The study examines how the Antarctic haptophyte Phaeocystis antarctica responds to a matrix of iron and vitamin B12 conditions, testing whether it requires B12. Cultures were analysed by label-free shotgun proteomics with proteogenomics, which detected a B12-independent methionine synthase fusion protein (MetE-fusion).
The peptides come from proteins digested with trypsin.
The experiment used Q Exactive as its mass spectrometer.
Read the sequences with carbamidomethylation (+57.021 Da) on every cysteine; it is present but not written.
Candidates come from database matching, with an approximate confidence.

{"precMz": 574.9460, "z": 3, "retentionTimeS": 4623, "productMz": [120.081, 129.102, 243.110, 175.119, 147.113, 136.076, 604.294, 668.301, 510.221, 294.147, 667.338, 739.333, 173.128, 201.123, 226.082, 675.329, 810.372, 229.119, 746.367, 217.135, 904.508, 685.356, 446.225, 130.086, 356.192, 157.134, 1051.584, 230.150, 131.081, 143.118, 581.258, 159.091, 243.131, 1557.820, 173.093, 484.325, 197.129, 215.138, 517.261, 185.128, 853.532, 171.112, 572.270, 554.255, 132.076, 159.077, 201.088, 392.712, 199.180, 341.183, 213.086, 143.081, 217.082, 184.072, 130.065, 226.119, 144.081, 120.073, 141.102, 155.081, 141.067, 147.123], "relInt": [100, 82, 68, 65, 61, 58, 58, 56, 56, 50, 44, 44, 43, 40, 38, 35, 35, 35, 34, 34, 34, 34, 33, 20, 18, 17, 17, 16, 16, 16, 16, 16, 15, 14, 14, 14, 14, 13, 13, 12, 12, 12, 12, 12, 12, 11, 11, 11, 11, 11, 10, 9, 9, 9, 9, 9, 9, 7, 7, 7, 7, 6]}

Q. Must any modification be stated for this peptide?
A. Yes, it is modified: oxidation on M15.

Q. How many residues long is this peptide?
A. Number of residues: 16.

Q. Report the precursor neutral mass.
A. Using (m/z − 1.00728) × 3, the mass is 1721.816 Da.

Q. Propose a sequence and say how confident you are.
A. NQIESLVEAASASEM[+15.9949]K [99%]

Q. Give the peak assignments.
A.
129.102,y1-H2O
130.086,y1-NH3
147.113,y1
226.082,b2-NH3
230.150,y2-CH4SO
243.110,b2
294.147,y2
356.192,b3
446.225,y4-CH4SO
510.221,y4
517.261,y5-CH4SO
554.255,b5-H2O
572.270,b5
581.258,y5
604.294,y6-CH4SO
667.338,b6-H2O
668.301,y6
675.329,y13-H2O++
685.356,b6
739.333,y7
746.367,y8-CH4SO
810.372,y8

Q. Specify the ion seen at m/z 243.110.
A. For m/z 243.110, the assignment is b2: the first 2 residues (NQ), charge 1+.

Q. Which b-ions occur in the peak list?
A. b2, b3, b5 and b6.

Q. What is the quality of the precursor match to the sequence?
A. Against the calculated m/z of 574.9453, the error is +1.2 ppm.

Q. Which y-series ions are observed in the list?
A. y1, y2, y4, y5, y6, y7 and y8.